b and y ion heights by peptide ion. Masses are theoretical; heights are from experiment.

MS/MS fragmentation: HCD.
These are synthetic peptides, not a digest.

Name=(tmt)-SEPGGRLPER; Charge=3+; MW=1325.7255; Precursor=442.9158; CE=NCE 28
mass,Rel. Int.,assignment
175.119,180,y(1)
317.202,10,b(1)
401.214,60,y(3)
407.224,70,b(6)++
441.251,1000,y(8)++
446.245,430,b(2)
463.766,20,b(7)++
514.298,40,y(4)
576.814,320,b(9)++
600.319,10,b(4)
$$$$

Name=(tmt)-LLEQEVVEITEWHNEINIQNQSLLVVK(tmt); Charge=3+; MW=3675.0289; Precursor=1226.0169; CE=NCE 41
mass,Rel. Int.,assignment
343.254,290,b(1)
344.252,10,y(4)++
376.276,470,y(1)
456.338,240,b(2)
475.344,470,y(2)
574.413,360,y(3)
585.381,350,b(3)
687.497,260,y(4)
713.440,310,b(4)
800.581,140,y(5)
842.482,1000,b(5)
887.613,190,y(6)
918.491,80,b(13)++
941.551,930,b(6)
975.512,140,b(14)++
1015.671,60,y(7)
1040.033,140,b(15)++
1040.619,610,b(7)
1096.575,30,b(16)++
1129.714,100,y(8)
1153.597,50,b(17)++
1169.661,800,b(8)
1257.773,100,y(9)
1282.746,300,b(9)
1370.857,40,y(10)
1383.793,110,b(10)
1484.900,50,y(11)
1512.836,170,b(11)
1698.915,40,b(12)
$$$$

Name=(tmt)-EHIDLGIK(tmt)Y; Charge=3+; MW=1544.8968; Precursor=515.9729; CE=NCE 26
mass,Rel. Int.,assignment
182.081,30,y(1)
248.639,40,b(2)++
305.182,40,b(3)++
359.213,20,b(1)
362.695,1000,b(4)++
411.768,20,y(5)++
419.237,270,b(5)++
447.748,750,b(6)++
496.272,380,b(2)
504.290,90,b(7)++
539.339,740,y(2)
609.356,70,b(3)
652.423,180,y(3)
682.919,10,b(8)++
709.445,590,y(4)
724.383,190,b(4)
822.529,190,y(5)
837.467,40,b(5)
894.488,190,b(6)
937.556,180,y(6)
$$$$

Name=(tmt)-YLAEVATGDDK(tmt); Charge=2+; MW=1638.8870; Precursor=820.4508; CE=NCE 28
mass,Rel. Int.,assignment
376.276,1000,y(1)
393.234,400,b(1)
491.303,650,y(2)
506.318,510,b(2)
577.355,380,b(3)
663.351,220,y(4)
706.397,500,b(4)
764.399,440,y(5)
805.466,460,b(5)
835.436,500,y(6)
876.503,360,b(6)
934.504,260,y(7)
977.551,200,b(7)
1063.547,280,y(8)
1134.584,320,y(9)
1149.599,410,b(9)
1247.668,230,y(10)
1264.626,480,b(10)
$$$$

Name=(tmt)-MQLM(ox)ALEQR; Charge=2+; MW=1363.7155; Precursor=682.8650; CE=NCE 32
mass,Rel. Int.,assignment
175.119,375,y(1)
303.178,1000,y(2)
361.211,354,b(1)
432.220,42,y(3)
489.269,375,b(2)
545.304,62,y(4)
602.353,292,b(3)
616.341,333,y(5)
749.389,104,b(4)
763.377,42,y(6)
820.426,188,b(5)
876.461,42,y(7)
933.510,125,b(6)
1004.519,83,y(8)
1062.552,208,b(7)
1190.611,42,b(8)
$$$$

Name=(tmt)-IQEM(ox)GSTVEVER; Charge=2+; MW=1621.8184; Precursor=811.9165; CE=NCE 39
mass,Rel. Int.,assignment
175.119,1000,y(1)
304.162,100,y(2)
343.254,800,b(1)
403.230,440,y(3)
410.214,20,y(7)++
471.313,500,b(2)
532.273,90,y(4)
600.355,340,b(3)
631.341,110,y(5)
732.389,130,y(6)
747.391,40,b(4)
804.412,190,b(5)
819.421,70,y(7)
876.442,280,y(8)
891.444,20,b(6)
992.492,40,b(7)
1023.478,10,y(9)
1091.560,10,b(8)
1220.603,30,b(9)
1280.579,10,y(11)
$$$$

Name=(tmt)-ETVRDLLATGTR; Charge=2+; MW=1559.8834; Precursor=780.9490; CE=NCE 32
mass,Rel. Int.,assignment
175.119,610,y(1)
333.188,50,y(3)
359.213,230,b(1)
434.236,90,y(4)
460.260,110,b(2)
505.273,120,y(5)
551.322,80,y(10)++
559.329,110,b(3)
601.846,760,y(11)++
618.357,100,y(6)
643.369,90,b(10)++
693.893,260,b(11)++
715.430,240,b(4)
731.441,1000,y(7)
830.457,910,b(5)
846.468,490,y(8)
943.541,80,b(6)
1056.625,70,b(7)
1127.662,170,b(8)
1386.779,570,b(11)
$$$$

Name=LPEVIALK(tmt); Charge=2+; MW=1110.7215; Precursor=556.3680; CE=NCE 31
mass,Rel. Int.,assignment
211.144,150,b(2)
340.187,300,b(3)
376.276,410,y(1)
439.255,360,b(4)
489.360,500,y(2)
499.826,220,y(7)++
552.339,80,b(5)
560.397,1000,y(3)
623.376,80,b(6)
673.481,650,y(4)
772.549,260,y(5)
901.592,180,y(6)
$$$$